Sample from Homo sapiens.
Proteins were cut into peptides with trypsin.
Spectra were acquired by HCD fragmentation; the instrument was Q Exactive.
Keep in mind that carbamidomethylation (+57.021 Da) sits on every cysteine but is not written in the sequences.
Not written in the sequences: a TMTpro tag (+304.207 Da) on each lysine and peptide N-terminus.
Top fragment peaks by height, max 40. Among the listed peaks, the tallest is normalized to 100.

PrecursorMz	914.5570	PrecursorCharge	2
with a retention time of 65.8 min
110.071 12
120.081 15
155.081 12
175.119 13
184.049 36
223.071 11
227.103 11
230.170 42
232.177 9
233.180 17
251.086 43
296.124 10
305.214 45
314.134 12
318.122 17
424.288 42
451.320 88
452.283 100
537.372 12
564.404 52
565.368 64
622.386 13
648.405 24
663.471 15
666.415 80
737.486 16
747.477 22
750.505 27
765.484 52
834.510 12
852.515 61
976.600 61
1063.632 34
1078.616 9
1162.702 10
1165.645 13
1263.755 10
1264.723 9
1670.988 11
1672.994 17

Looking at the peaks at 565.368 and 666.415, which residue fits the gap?
It works out to 101.047, which fits threonine (T) (residue mass 101.048).

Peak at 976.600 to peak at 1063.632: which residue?
Observed 87.032, residue mass 87.032, matched to serine (S).

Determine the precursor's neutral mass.
The value is 1827.099 Da, the product of (m/z − 1.00728) and 2.

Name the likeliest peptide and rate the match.
  FLTVSPESVLK | 99%

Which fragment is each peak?
452.283 b1, 451.320 y1, 666.415 b3, 565.368 b2, 976.600 y6, 852.515 b5, 564.404 y2, 765.484 b4, 305.214 cleaved tag, 424.288 a1, 1063.632 y7, 750.505 y4, 648.405 b3-H2O, 747.477 b4-H2O, 737.486 a4, 663.471 y3, 120.081 immonium F, 1165.645 b8, 537.372 a2, 834.510 b5-H2O, 314.134 SPE internal, 227.103 PE internal, 1263.755 y9, 1162.702 y8, 296.124 SPE-H2O internal, 1264.723 b9, 1078.616 b7

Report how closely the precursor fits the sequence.
A theoretical m/z of 914.5574 puts the error at -0.5 ppm.